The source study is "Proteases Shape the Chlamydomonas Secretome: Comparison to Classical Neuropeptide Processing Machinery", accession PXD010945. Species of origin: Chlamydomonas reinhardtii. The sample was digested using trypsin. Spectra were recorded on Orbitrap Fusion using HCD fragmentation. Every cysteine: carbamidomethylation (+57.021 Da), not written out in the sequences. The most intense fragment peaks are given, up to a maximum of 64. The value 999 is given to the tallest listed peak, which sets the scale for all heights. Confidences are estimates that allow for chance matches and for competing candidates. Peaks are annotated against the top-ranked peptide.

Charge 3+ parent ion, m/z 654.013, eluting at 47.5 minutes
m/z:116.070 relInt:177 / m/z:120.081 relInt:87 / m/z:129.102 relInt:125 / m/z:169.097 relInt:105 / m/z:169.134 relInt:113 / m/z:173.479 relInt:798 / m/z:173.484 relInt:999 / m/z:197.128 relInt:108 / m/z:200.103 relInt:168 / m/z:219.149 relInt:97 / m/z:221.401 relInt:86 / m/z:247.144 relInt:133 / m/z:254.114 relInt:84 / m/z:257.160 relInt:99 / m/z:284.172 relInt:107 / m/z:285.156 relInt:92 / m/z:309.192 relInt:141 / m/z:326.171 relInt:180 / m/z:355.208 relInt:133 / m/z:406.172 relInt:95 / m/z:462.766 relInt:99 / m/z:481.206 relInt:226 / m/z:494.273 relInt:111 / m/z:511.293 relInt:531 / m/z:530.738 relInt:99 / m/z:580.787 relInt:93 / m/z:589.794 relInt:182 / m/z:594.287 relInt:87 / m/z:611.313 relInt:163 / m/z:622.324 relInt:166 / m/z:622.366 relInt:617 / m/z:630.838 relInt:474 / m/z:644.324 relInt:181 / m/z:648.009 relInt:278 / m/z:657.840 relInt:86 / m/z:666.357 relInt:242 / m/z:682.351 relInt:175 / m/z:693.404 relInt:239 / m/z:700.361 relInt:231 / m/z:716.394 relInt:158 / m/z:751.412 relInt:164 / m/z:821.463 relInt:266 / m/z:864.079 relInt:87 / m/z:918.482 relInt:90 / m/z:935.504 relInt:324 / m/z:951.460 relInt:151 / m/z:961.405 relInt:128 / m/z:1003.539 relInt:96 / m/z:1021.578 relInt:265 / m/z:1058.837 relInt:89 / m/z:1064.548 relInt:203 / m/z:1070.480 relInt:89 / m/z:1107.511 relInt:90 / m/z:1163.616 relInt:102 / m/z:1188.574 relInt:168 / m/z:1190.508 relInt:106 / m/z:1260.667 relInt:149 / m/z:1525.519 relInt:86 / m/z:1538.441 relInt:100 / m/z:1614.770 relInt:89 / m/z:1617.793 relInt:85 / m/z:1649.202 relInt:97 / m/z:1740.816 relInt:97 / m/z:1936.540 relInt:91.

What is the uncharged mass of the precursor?
First m/z − 1.00728, then × 3: 1959.017 Da.

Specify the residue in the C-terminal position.
K = lysine.

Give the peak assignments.
y1-H2O (129.102), b2 (200.103), b3-NH3 (254.114), y2 (284.172), internal PVE (326.171), y3 (355.208), b7-H2O (611.313), y13-NH3++ (622.324), y6 (622.366), y13++ (630.838), precursor-H2O+++ (648.009), y14-NH3++ (657.840), y14++ (666.357), b8-H2O (682.351), y7 (693.404), b8 (700.361), y16++ (751.412), y9 (821.463), y10-NH3 (918.482), y10 (935.504), y11 (1064.548), y12 (1163.616), y13 (1260.667)

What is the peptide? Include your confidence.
{"QAASTAVAPVENGAAPAVAHK": 0.99}